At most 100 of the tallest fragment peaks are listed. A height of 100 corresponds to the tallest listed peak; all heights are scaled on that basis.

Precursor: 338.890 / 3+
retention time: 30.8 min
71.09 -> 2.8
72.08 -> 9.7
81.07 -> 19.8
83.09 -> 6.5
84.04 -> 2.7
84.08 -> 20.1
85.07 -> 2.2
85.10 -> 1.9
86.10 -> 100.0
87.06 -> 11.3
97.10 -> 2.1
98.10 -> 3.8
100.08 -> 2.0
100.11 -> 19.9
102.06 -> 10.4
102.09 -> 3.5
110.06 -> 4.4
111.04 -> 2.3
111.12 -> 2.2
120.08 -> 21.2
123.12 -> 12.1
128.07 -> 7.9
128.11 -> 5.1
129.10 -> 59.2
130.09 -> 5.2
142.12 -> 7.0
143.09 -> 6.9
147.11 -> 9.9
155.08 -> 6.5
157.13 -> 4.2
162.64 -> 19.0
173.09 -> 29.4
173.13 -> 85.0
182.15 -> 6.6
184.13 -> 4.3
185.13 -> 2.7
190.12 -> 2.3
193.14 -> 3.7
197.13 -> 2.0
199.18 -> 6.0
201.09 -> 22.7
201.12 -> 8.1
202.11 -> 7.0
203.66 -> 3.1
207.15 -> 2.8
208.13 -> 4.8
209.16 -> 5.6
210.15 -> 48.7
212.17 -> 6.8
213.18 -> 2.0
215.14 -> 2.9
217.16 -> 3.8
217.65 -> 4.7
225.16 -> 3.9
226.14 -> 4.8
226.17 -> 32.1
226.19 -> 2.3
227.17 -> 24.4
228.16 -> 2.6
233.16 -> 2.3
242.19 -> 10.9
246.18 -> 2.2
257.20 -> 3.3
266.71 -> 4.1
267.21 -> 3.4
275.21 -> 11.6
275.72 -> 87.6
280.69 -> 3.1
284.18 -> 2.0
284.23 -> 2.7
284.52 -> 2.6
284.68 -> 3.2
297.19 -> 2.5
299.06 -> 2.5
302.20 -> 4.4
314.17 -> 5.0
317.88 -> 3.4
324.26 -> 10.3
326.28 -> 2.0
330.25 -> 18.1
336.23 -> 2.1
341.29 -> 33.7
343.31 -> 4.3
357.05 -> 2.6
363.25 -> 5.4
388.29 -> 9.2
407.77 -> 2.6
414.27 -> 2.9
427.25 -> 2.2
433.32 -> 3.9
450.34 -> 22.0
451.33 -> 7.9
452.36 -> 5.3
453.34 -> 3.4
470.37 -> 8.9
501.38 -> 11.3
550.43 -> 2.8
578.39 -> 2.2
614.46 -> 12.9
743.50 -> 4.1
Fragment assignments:
| m/z | ion |
|---|---|
| 147.11 | y1 +K |
| 275.21 | y2 +K |
| 388.29 | y3 +L |
| 501.38 | y4 +L |
| 614.46 | y5 +I |
| 743.50 | y6 +E |
| 407.77 | y7++ +A |
| 201.12 | b2 +SL |
| 129.10 | y1-H2O |
| 130.09 | y1-NH3 |
| 257.20 | y2-H2O |
| 363.25 | y6-H2O++ |
| 173.13 | a2 |
| 314.17 | internal-LAE |
| 427.25 | internal-LAEI |
| 84.04 | E-H2O immonium |
| 84.08 | K-NH3 immonium |
| 86.10 | L/I immonium |
| 102.06 | E immonium |
Peptide candidates:
1. SLAEILLKK (0.99)
Molecular formula: C47H87N11O13
Bonds covered: 7 of 8
Measured neutral mass: 1013.648 Da

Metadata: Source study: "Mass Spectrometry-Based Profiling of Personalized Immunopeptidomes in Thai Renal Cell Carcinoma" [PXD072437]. The sample analysed here came from Homo sapiens. Experimental condition: material: kidney tumour tissue; clinical group: renal cell carcinoma; extract: HLA class I immunopeptides (W6/32 immunoprecipitation); fraction: 5. The analysis was done without digesting the sample with a protease. MS/MS acquired on Q Exactive HF.